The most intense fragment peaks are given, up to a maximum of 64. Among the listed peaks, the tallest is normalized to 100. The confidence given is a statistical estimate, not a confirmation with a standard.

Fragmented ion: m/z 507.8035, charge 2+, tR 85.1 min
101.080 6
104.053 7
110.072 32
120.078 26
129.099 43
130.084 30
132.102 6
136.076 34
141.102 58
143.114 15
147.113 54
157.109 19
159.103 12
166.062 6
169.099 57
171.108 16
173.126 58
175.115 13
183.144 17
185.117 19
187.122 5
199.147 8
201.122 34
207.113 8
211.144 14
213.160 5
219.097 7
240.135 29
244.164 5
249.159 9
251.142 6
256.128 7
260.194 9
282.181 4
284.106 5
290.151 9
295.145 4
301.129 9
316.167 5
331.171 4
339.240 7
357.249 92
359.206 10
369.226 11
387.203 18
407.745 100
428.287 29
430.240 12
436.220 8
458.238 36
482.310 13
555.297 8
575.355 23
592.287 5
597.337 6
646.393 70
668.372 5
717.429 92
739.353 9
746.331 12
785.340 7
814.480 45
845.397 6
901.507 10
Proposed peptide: ISPAAFAPLK (high, 99%)
Chemical formula: C49H79N11O12
Theoretical neutral mass: 1013.5910 Da
Backbone bonds with an ion: 9 of 9
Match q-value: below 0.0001
Neutral mass: 1013.592 Da
Explained peaks: [(147.113, "y1"), (260.194, "y2"), (357.249, "y3"), (428.287, "y4"), (575.355, "y5"), (646.393, "y6"), (717.429, "y7"), (814.480, "y8"), (407.745, "y8^2"), (901.507, "y9"), (201.122, "b2"), (130.084, "y1-NH3"), (339.240, "y3-H2O"), (173.126, "a2"), (141.102, "int(PA-CO)"), (169.099, "int(PA)"), (211.144, "int(PL)"), (240.135, "int(PAA)"), (256.128, "int(SPA)"), (282.181, "int(APL)"), (290.151, "int(AAF)"), (316.167, "int(FAP)"), (387.203, "int(PAAF)"), (458.238, "int(PAAFA)")]

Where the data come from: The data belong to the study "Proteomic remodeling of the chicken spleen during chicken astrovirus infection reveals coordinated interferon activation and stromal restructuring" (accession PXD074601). The sample was prepared from Gallus gallus. The sample: strain: specific-pathogen-free White Leghorn; material: spleen; time: 4 days post-infection. enzyme=trypsin. MS/MS acquired on Q Exactive.